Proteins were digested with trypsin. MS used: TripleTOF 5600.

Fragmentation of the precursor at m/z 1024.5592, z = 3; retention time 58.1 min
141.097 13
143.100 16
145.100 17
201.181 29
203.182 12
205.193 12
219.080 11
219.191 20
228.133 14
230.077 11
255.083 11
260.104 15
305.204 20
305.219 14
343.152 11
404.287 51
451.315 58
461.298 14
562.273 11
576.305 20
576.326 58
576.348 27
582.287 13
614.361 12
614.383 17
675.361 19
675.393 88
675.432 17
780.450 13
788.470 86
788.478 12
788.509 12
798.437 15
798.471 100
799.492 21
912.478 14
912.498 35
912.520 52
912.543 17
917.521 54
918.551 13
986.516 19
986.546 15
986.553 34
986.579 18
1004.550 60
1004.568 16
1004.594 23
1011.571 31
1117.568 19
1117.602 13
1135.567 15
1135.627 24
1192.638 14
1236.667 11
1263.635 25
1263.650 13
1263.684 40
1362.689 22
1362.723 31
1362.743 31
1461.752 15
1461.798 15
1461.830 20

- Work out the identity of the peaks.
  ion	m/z
y1+ +K[iTRAQ8plex]	451.315
y2+ +Y	614.383
y4+ +PS	798.471
y6+ +VN	1011.571
b2+ +[iTRAQ8plex]-VG	461.298
b3+ +D	576.326
b4+ +V	675.393
b5+ +I	788.478
b6+ +E	917.521
b7+ +S	1004.550
b9+ +MQ	1263.650
b10+ +V	1362.723
b11+ +V	1461.798
y4-H2O+	780.450
b7-H2O+	986.546
internal-SM	219.080
internal-QV	228.133
internal-DN	230.077
internal-MQ	260.104

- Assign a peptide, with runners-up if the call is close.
  [iTRAQ8plex]-VGDVIESMQVVSGLDNLVNPSYK[iTRAQ8plex]
Conf.: very strong, 99%